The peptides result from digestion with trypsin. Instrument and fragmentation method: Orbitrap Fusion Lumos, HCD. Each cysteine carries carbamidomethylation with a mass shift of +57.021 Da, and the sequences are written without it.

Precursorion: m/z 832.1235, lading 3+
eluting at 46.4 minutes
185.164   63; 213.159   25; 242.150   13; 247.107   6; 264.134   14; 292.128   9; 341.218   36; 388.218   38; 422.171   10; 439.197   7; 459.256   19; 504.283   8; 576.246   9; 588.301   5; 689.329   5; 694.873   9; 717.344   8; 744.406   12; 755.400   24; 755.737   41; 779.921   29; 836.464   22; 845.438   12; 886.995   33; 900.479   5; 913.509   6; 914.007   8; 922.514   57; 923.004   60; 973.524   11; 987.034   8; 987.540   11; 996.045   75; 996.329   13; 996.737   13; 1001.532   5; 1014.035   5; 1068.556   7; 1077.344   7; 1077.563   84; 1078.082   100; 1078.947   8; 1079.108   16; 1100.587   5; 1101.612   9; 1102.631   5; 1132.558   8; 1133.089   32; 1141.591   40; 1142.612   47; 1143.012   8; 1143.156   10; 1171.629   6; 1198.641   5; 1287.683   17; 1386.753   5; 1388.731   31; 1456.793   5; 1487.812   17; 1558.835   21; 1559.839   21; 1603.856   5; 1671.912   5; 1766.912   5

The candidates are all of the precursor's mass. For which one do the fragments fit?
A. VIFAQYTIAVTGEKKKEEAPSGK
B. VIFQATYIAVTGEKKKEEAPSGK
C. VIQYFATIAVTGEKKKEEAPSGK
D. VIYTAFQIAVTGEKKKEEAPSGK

Option C.

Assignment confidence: almost certain, 99%
Peak assignments: 388.218 [y4+], 459.256 [y5+], 588.301 [y6+], 717.344 [y7+], 845.438 [y8+], 973.524 [y9+], 1101.612 [y10+], 1287.683 [y12+], 1388.731 [y13+], 694.873 [y13++], 1487.812 [y14+], 744.406 [y14++], 1558.835 [y15+], 779.921 [y15++], 1671.912 [y16+], 836.464 [y16++], 886.995 [y17++], 922.514 [y18++], 996.045 [y19++], 1077.563 [y20++], 1141.591 [y21++], 213.159 [b2+], 341.218 [b3+], 504.283 [b4+], 913.509 [y18-H2O++], 914.007 [y18-NH3++], 987.034 [y19-H2O++], 987.540 [y19-NH3++], 1068.556 [y20-H2O++], 1133.089 [y21-NH3++], 185.164 [a2+], 242.150 [IQ internal], 264.134 [QY-CO internal], 292.128 [QY internal], 439.197 [QYF internal], 1559.839 [y15+ 13C]